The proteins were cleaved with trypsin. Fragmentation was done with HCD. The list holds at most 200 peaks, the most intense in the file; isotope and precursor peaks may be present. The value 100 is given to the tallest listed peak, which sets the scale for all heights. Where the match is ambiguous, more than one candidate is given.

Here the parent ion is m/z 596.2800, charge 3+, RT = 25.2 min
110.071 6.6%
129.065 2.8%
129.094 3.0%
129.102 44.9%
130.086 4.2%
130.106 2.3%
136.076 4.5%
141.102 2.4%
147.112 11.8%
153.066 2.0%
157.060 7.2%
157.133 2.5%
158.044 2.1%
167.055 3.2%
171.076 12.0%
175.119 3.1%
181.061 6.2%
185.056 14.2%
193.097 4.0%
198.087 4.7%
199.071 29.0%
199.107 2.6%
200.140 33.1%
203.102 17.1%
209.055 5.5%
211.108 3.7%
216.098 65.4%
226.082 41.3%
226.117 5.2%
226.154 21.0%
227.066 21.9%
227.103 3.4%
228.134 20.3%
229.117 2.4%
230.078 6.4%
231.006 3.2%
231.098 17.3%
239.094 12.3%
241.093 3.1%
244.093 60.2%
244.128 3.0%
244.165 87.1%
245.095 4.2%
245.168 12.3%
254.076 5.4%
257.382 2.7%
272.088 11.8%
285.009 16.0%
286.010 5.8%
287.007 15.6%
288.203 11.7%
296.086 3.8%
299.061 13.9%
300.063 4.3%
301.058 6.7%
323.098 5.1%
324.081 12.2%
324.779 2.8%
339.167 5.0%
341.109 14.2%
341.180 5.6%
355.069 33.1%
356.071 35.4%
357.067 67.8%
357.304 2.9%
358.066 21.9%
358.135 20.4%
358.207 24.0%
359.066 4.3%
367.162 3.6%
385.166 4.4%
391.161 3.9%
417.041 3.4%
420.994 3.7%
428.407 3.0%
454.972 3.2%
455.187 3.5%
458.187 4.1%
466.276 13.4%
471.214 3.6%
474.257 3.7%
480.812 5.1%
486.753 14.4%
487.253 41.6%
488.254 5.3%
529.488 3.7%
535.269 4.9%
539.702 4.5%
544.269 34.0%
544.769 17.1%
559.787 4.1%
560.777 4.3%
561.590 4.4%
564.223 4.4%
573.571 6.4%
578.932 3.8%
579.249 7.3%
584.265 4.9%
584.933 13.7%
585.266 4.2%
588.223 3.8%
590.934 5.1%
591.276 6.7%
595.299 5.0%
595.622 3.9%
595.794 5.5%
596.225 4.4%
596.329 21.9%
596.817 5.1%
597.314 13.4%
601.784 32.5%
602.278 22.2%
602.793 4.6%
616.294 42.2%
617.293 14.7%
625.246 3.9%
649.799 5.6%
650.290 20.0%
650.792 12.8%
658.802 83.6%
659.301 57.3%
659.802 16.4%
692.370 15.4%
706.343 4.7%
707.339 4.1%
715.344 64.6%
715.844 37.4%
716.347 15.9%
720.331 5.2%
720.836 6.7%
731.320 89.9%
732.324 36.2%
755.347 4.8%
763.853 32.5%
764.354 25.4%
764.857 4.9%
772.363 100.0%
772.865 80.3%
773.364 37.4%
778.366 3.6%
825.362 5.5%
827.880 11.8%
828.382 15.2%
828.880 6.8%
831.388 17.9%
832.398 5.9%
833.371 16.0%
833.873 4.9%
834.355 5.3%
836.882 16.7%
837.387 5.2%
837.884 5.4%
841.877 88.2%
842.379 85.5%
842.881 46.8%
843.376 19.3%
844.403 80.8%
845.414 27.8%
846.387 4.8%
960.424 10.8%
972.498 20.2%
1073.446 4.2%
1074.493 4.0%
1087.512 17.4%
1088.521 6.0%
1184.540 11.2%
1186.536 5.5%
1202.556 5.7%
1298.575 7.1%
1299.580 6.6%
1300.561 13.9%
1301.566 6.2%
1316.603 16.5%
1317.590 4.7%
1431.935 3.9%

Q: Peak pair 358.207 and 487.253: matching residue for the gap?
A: The distance between the peaks is 129.046, which fits the residue mass of glutamate (E), 129.043.

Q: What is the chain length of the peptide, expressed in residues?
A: It contains 15 residues.

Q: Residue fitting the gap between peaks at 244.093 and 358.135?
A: The separation is 114.042, consistent with asparagine (N) at residue mass 114.043.

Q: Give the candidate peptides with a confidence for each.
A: NENLNDDKLDEENPK
How sure: very likely
Also possible: n/a

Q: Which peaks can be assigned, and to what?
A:
y1-H2O: 129.102
y1-NH3: 130.086
y1-H2O M+1: 130.106
y1: 147.112
internal NL-CO: 200.140
a2: 216.098
b2-H2O: 226.082
y2-H2O: 226.154
b2-NH3: 227.066
internal NL: 228.134
internal LD: 229.117
internal ND: 230.078
b2: 244.093
y4++: 244.128
y2: 244.165
b2 M+1: 245.095
y2 M+1: 245.168
b3-NH3: 341.109
y3-NH3: 341.180
b3: 358.135
y3: 358.207
internal LNDD: 458.187
b4: 471.214
y8++: 486.753
y4: 487.253
y4 M+1: 488.254
y9++: 544.269
y9++ M+1: 544.769
y10++: 601.784
y5: 616.294
y5 M+1: 617.293
y11-H2O++: 649.799
y11-NH3++: 650.290
y11-NH3++ M+1: 650.792
y11++: 658.802
y11++ M+1: 659.301
y11++ M+2: 659.802
y12-H2O++: 706.343
y12++: 715.344
y12++ M+1: 715.844
y12++ M+2: 716.347
y6: 731.320
y6 M+1: 732.324
y13-NH3++: 763.853
y13-NH3++ M+1: 764.354
y13-NH3++ M+2: 764.857
y13++: 772.363
y13++ M+1: 772.865
y13++ M+2: 773.364
y14-H2O++: 827.880
y14-NH3++: 828.382
y14-NH3++ M+1: 828.880
y14++: 836.882
y14++ M+1: 837.387
y14++ M+2: 837.884
y7: 844.403
y7 M+1: 845.414
y8: 972.498
y9: 1087.512
y9 M+1: 1088.521
y10-H2O: 1184.540
y10: 1202.556
y11-H2O: 1298.575
y11-H2O M+1: 1299.580
b11: 1300.561
b11 M+1: 1301.566
y11: 1316.603

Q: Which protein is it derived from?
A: AT-rich interactive domain-containing protein 4A (ARID4A, P29374), residues 724 to 738.